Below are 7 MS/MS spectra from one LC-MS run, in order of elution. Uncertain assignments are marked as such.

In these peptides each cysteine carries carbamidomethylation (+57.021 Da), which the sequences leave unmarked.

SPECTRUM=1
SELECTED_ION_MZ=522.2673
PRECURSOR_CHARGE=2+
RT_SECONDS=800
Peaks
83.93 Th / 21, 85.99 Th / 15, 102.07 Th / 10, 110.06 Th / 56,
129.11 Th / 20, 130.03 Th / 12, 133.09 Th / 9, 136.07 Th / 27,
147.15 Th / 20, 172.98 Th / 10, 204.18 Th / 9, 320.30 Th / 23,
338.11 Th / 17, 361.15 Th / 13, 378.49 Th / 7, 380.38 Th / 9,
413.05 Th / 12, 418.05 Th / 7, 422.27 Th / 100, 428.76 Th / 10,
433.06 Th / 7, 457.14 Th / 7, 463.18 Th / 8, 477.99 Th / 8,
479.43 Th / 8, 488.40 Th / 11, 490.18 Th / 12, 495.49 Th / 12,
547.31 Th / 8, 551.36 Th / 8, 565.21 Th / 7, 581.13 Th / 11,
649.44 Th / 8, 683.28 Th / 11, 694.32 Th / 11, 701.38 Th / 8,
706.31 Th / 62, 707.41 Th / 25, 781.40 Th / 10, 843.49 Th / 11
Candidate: SLHGWTGTGK
Posterior probability: 0.99
Could also be: none
Assigned peaks: L/I immonium = 85.99, H immonium = 110.06, y1-H2O = 129.11, y1 = 147.15, a2 = 172.98, y2 = 204.18, b3-H2O = 320.30, b3 = 338.11, y8++ = 422.27, y5 = 463.18, b5 = 581.13, y6 = 649.44, y7 = 706.31, y7 iso1 = 707.41, y8 = 843.49

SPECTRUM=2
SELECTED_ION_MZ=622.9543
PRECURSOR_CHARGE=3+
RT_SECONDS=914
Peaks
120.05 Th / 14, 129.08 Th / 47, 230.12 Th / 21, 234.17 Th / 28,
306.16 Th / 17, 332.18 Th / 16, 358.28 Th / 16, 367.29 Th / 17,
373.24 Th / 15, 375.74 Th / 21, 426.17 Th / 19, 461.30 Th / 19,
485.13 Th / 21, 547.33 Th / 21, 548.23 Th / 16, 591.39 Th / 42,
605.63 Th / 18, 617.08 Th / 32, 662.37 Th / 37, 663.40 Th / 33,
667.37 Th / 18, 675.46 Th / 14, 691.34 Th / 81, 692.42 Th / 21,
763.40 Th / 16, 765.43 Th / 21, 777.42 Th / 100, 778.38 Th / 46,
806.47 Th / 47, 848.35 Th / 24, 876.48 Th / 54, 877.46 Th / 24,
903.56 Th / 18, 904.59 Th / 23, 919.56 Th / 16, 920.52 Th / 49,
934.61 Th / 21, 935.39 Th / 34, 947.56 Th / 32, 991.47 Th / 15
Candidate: KQEEFDVANN(deam)GSSQANK
Posterior probability: 0.90
Could also be: KQEEFDVANNGSSQ(deam)ANK, probability 0.05
The fragments leave the site open.
Assigned peaks for the first candidate: F immonium = 120.05, b2++ or y1-H2O = 129.08, y3 = 332.18, a3 = 358.28, y5 = 547.33, precursor-H2O+++ = 617.08, b5 = 662.37, y7 = 691.34, y7 iso1 = 692.42, b6 = 777.42, b6 iso1 = 778.38, y8 = 806.47, b7 = 876.48, b7 iso1 = 877.46, y9 = 920.52, b8 = 947.56, y10 = 991.47

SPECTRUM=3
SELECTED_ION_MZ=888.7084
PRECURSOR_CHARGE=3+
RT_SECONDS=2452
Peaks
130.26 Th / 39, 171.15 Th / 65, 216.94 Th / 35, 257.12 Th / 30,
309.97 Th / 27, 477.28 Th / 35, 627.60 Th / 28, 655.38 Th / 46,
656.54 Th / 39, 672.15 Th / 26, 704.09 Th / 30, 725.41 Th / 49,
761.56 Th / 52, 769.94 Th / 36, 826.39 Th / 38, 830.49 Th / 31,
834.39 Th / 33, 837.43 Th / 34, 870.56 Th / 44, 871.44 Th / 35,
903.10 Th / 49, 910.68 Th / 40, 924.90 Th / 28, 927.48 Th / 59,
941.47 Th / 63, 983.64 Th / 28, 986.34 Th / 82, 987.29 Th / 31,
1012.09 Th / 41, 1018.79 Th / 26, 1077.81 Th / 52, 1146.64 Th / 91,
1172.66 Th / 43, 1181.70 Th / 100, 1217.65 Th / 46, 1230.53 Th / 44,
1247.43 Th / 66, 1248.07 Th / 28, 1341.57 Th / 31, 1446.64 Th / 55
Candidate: GLMAGGRPEGQYSEDEDTDTDEYK with an M+1 precursor
Posterior probability: 0.90
Could also be: none
Assigned peaks: b2 = 171.15, y5 = 655.38, b16-H2O++ = 830.49, y7 = 871.44, y8 = 986.34, y8 iso1 = 987.29, y21++ = 1181.70, b12 = 1217.65, y10 = 1230.53, y22++ = 1247.43, y12 = 1446.64

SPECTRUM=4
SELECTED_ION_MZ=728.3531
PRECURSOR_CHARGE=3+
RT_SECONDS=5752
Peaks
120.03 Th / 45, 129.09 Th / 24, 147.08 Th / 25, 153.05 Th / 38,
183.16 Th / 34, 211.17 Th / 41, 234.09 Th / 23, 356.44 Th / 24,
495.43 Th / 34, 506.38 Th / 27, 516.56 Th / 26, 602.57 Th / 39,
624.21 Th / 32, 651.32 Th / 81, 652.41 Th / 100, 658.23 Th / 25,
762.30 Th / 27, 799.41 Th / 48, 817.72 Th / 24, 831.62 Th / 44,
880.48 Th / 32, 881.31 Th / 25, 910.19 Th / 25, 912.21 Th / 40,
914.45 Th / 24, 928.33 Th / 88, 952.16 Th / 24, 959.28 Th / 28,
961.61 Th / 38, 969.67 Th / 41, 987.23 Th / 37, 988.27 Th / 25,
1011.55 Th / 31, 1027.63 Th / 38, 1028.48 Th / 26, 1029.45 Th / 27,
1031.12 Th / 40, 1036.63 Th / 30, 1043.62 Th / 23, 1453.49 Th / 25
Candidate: DEDEPPGHLQGEPPAQAPVAK with an M+1 precursor
Posterior probability: 0.30
Could also be: something unlisted, probability 0.70
Assigned peaks: y1-H2O = 129.09, y1 = 147.08, y16++ = 799.41, y18++ = 912.21, y19++ = 969.67

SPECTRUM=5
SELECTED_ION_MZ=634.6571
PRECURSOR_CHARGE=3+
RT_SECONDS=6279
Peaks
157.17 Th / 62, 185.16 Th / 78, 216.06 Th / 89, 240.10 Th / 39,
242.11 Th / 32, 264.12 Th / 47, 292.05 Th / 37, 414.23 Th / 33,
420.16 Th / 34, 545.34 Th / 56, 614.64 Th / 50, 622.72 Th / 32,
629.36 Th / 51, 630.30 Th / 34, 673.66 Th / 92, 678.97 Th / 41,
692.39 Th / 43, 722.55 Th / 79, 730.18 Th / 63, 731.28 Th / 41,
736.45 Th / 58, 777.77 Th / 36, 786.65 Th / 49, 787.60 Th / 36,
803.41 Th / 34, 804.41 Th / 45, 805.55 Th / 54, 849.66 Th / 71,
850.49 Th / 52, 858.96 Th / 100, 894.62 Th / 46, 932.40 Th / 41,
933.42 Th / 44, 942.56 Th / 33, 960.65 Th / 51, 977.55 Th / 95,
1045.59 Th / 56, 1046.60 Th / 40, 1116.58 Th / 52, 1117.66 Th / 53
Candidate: N(deam)GGTQSVTLTHLFPLCR
Posterior probability: 0.95
Could also be: NGGTQ(deam)SVTLTHLFPLCR, probability 0.05
The fragments leave the site open.
Assigned peaks for the first candidate: y1-H2O = 157.17, y10+++ = 420.16, y4 = 545.34, y10++ = 629.36, y11++ = 678.97, y5 = 692.39, y12++ = 722.55, y13++ = 786.65, y6 = 805.55, y7 = 942.56, b10 = 960.65

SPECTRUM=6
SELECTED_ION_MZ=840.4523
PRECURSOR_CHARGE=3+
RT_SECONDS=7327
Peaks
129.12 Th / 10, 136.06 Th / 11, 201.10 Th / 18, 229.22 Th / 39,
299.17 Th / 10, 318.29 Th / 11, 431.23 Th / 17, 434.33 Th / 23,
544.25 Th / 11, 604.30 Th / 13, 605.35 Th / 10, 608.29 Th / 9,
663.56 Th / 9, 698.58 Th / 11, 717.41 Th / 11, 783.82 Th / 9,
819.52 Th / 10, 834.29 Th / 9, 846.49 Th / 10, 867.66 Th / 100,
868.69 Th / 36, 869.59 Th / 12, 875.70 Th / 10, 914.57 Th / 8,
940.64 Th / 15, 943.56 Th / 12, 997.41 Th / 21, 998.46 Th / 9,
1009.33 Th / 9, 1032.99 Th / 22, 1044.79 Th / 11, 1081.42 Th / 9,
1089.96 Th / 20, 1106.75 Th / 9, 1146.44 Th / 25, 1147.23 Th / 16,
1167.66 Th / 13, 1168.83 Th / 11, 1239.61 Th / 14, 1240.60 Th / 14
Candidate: VELNALMTDETISNVPILILGNK, carrying a sodium ion in place of a proton (+21.982 Da) at an undetermined site
Posterior probability: 0.90
Could also be: none
Assigned peaks: y1-H2O = 129.12, a2 = 201.10, b2 = 229.22, y3 = 318.29, y4 = 431.23, y8++ = 434.33, y5 = 544.25, y8 = 867.66, y8 iso1 = 868.69, b16++ = 875.70, y17++ = 940.64, y18++ = 997.41, b9 = 1009.33, y19++ = 1032.99, y20++ = 1089.96, y21++ = 1146.44, y11 = 1167.66, y11 iso1 = 1168.83, b11 = 1239.61, b11 iso1 = 1240.60

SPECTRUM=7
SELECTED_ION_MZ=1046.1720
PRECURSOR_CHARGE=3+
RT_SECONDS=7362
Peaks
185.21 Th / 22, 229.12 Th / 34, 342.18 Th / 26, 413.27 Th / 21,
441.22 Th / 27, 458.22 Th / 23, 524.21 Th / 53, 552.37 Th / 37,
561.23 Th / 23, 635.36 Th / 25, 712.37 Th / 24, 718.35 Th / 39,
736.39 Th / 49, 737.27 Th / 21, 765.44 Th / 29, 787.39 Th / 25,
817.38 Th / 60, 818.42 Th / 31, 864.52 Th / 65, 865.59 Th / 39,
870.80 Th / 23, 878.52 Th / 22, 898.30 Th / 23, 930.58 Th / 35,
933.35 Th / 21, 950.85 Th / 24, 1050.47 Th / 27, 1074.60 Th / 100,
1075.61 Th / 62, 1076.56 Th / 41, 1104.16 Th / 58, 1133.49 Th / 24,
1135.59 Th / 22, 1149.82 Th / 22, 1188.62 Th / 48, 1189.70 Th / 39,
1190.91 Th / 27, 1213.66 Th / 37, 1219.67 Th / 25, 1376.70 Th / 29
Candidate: AFADALEVIPMALSEN(deam)SGMNPIQTMTEVR
Posterior probability: 0.75
Could also be: AFADALEVIPMALSENSGMN(deam)PIQTMTEVR, probability 0.05; something unlisted, probability 0.20
The fragments leave the site open.
Assigned peaks for the first candidate: b5-H2O = 458.22, y5 = 635.36, b7 = 718.35, y6 = 736.39, y6 iso1 = 737.27, b8 = 817.38, b8 iso1 = 818.42, y7 = 864.52, y7 iso1 = 865.59, y16++ = 898.30, b9 = 930.58, y9 = 1074.60, y9 iso1 = 1075.61, y20++ = 1104.16, y10 = 1188.62, y10 iso1 = 1189.70, y12 = 1376.70

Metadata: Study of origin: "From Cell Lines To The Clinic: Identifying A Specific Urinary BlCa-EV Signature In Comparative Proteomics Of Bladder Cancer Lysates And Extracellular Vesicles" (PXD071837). Species of origin: Homo sapiens. For digestion, trypsin was used. Acquired on Orbitrap Eclipse with HCD. The fragment scans are low resolution (about ±0.5 m/z).